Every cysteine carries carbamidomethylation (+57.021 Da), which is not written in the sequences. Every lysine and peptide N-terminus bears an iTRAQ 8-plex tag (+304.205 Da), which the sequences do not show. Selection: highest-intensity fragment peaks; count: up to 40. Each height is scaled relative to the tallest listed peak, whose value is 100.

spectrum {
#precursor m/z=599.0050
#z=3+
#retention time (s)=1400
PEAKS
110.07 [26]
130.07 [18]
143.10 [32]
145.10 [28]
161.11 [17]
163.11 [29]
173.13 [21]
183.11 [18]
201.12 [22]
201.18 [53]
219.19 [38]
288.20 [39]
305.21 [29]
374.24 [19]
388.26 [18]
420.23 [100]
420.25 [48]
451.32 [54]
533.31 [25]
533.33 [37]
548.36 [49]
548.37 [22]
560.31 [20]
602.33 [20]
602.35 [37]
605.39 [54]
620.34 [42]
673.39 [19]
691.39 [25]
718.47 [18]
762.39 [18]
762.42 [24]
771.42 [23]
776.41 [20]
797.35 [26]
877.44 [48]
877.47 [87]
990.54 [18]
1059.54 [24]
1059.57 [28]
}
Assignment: DISAADLSIGPK
Confidence in the match: tentative, 50%
Close rivals: DISAADLSLGPK - tentative, 50%
The sequence fits with Ile and with Leu.
What each peak is (best match):
173.13: internal IS-CO
183.11: internal IS-H2O
201.12: internal IS
305.21: whole tag
420.23: b1
451.32: y1
533.33: b2
548.37: y2
602.35: b3-H2O
605.39: y3
620.34: b3
673.39: b4-H2O
691.39: b4
718.47: y4
762.42: b5
877.47: b6
990.54: b7
1059.57: b8-H2O

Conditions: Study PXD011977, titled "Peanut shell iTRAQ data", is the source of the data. The sample under study is from Arachis hypogaea. Sample conditions: run type: fraction series; material: shell; extract: high-pH reversed-phase peptide fraction; itraq channels: mixed treatment conditions. The proteins underwent trypsin digestion. The spectra were recorded on TripleTOF 5600.